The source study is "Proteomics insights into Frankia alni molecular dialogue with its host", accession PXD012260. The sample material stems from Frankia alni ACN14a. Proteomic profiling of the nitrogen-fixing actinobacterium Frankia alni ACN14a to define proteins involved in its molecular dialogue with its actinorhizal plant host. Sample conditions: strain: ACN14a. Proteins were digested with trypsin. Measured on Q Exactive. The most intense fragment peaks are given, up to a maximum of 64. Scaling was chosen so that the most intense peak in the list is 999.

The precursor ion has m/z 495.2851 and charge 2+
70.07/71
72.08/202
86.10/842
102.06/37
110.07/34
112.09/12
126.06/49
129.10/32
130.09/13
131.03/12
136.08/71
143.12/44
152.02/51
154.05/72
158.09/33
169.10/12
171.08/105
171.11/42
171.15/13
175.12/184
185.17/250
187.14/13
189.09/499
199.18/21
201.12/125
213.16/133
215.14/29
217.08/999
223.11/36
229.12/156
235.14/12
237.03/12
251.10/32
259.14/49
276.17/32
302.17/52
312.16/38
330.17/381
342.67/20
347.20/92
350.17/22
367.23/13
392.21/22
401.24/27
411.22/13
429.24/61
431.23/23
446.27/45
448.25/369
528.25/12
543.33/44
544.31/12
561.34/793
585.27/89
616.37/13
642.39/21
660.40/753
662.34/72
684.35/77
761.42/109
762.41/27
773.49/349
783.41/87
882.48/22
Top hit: SEIVLTATR
How sure: 0.99
PTMs: none
Theoretical neutral mass: 988.5553 Da
Precursor error: +0.3 ppm
Explained intensity: 79%
Bond coverage: 7 of 8
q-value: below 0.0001
Source protein: Uncharacterized protein (FRAAL1240, Q0RRB9)
Precursor neutral mass: 988.556 Da
Stretches of unproven order: S1-E2
Peaks accounted for:
70.07/71 ?
72.08/202 imm(V)
86.10/842 imm(L/I)
102.06/37 imm(E)
110.07/34 ?
112.09/12 imm(R-17)
126.06/49 ?
129.10/32 ?
130.09/13 ?
131.03/12 ?
136.08/71 ?
143.12/44 ?
152.02/51 ?
154.05/72 ?
158.09/33 y1-17
169.10/12 ?
171.08/105 ?
171.11/42 ?
171.15/13 ?
175.12/184 y1
185.17/250 int. IV-28
187.14/13 int. LT-28
189.09/499 a2
199.18/21 ?
201.12/125 ?
213.16/133 int. IV
215.14/29 int. LT
217.08/999 b2
223.11/36 ?
229.12/156 ?
235.14/12 ?
237.03/12 ?
251.10/32 ?
259.14/49 y2-17
276.17/32 y2
302.17/52 a3
312.16/38 b3-18
330.17/381 b3
342.67/20 ?
347.20/92 y3
350.17/22 ?
367.23/13 ?
392.21/22 ?
401.24/27 a4
411.22/13 b4-18
429.24/61 b4
431.23/23 y4-17
446.27/45 ?
448.25/369 y4
528.25/12 ?
543.33/44 y5-18
544.31/12 y5-17
561.34/793 y5
585.27/89 ?
616.37/13 ?
642.39/21 y6-18
660.40/753 y6
662.34/72 ?
684.35/77 ?
761.42/109 ?
762.41/27 ?
773.49/349 y7
783.41/87 ?
882.48/22 ?